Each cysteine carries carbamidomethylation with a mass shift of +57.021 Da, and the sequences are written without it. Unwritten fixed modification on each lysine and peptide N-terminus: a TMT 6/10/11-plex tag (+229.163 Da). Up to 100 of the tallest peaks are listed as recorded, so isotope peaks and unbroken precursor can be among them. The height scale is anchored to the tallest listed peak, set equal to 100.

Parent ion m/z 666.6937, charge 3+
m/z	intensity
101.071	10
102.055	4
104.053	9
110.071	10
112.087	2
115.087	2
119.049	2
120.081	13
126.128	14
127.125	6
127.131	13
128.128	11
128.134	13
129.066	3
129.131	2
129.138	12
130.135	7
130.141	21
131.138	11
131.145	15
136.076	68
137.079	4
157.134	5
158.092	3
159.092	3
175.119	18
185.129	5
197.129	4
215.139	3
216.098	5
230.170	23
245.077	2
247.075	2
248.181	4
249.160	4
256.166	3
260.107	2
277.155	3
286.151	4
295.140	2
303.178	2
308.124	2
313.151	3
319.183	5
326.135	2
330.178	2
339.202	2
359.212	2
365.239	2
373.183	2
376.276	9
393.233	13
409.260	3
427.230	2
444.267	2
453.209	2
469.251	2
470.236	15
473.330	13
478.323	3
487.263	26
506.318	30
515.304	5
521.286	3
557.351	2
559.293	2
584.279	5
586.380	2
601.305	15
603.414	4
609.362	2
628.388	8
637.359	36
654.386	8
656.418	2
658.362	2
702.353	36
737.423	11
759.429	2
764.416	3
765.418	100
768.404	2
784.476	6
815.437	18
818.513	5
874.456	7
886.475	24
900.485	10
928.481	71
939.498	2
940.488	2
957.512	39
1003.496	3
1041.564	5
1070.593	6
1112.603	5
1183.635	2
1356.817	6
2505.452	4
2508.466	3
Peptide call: YIMQYIAAITNPSQR
Assignment confidence: confident, 99%
Modifications: only the fixed ones | Calculated mass: 1997.0607 Da | Bond coverage: 13 of 14 | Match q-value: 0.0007 | Organism: Homo sapiens | Precursor neutral mass: 1997.059 Da
Peaks accounted for:
101.071: imm. Q
104.053: imm. M
112.087: imm. R-NH3
126.128: tag reporter
127.125: tag reporter
127.131: tag reporter
128.128: tag reporter
128.134: tag reporter
129.131: tag reporter
129.138: tag reporter
130.135: tag reporter
130.141: tag reporter
131.138: tag reporter
131.145: tag reporter
136.076: imm. Y
137.079: imm. Y 13C
157.134: int(IA-CO)
158.092: y1-NH3
175.119: y1
185.129: int(IA)
197.129: int(IT-H2O)
215.139: int(IT)
216.098: int(TN)
230.170: whole tag
249.160: int(YI-CO)
256.166: int(IAA)
260.107: int(MQ)
277.155: int(YI)
286.151: y2-NH3
295.140: int(TNP-H2O)
303.178: y2
313.151: int(TNP)
365.239: a1
373.183: y3-NH3
393.233: b1
469.251: y4-H2O
470.236: y4-NH3
478.323: a2
487.263: y4
506.318: b2
584.279: y5-NH3
601.305: y5
609.362: a3
637.359: b3
702.353: y6
737.423: a4
765.418: b4
815.437: y7
886.475: y8
900.485: a5
928.481: b5
939.498: y9-H2O
940.488: y9-NH3
957.512: y9
1041.564: b6
1070.593: y10
1112.603: b7
1183.635: b8

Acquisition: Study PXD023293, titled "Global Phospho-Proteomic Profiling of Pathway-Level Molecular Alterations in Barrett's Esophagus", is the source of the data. Source organism: Homo sapiens. Proteins were proteolysed with trypsin. Data were collected on Q Exactive HF-X. The peak lists were processed by MaxQuant, which moves fragments of known charge to their 1+ m/z.